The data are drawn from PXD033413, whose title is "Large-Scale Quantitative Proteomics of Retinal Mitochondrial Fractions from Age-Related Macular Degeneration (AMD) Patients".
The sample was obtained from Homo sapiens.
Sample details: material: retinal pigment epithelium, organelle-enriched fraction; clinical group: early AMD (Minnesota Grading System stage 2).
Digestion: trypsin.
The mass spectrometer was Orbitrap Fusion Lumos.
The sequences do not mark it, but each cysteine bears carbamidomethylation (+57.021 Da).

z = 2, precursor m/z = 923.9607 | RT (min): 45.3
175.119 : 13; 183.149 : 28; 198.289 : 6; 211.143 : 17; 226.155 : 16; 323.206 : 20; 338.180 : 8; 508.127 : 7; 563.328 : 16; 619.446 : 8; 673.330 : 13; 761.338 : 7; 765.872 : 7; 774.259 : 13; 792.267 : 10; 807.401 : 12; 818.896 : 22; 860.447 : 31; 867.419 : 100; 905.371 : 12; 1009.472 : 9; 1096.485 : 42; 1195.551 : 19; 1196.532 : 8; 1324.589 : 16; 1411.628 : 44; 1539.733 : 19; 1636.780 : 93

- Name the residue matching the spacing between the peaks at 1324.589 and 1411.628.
  A gap of 87.039 fits serine (S), residue mass 87.032.

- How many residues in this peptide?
  16 residues long.

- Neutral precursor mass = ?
  Taking the proton mass 1.00728 off the m/z and then multiplying by 2 gives 1845.907 Da.

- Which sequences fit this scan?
    LPPKSEVSSDEDIQFR, confident

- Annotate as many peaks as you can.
  y15^2 = 867.419, y14 = 1636.780, y12 = 1411.628, y9 = 1096.485, a2 = 183.149, y14^2 = 818.896, int. PPK = 323.206, y10 = 1195.551, y13 = 1539.733, b2 = 211.143, y4 = 563.328, y11 = 1324.589, int. PK = 226.155, y1 = 175.119, y6 = 807.401